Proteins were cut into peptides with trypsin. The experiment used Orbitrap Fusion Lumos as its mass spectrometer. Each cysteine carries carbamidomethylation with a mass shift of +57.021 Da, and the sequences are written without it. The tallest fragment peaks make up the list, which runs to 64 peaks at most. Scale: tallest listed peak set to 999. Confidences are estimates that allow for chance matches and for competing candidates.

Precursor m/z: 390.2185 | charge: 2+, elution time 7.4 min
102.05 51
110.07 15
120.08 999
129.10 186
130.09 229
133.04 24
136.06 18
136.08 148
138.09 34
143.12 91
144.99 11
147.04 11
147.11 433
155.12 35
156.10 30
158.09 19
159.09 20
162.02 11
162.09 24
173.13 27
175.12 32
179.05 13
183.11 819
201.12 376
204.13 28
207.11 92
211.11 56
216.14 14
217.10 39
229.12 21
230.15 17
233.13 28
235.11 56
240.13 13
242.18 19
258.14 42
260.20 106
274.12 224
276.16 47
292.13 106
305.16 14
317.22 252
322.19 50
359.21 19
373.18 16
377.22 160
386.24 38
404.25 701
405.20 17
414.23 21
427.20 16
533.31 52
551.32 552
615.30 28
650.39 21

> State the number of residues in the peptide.
Residues: 7.

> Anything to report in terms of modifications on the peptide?
No, none.

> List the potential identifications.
{"EVFSGIK": "99%"}

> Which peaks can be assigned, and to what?
y1 at 147.11; y2 at 260.20; y3 at 317.22; y4 at 404.25; y5 at 551.32; y5²⁺ at 276.16; y6 at 650.39; b2 at 229.12; y1-H2O at 129.10; y1-NH3 at 130.09; y2-H2O at 242.18; y4-H2O at 386.24; y5-H2O at 533.31; b2-H2O at 211.11; a1 at 102.05; a2 at 201.12; int FS-CO at 207.11; int FS-H2O at 217.10; int FS at 235.11; int SGI-H2O at 240.13; int SGI at 258.14; int FSG-H2O at 274.12; int FSG at 292.13; immonium F at 120.08

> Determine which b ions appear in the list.
b2.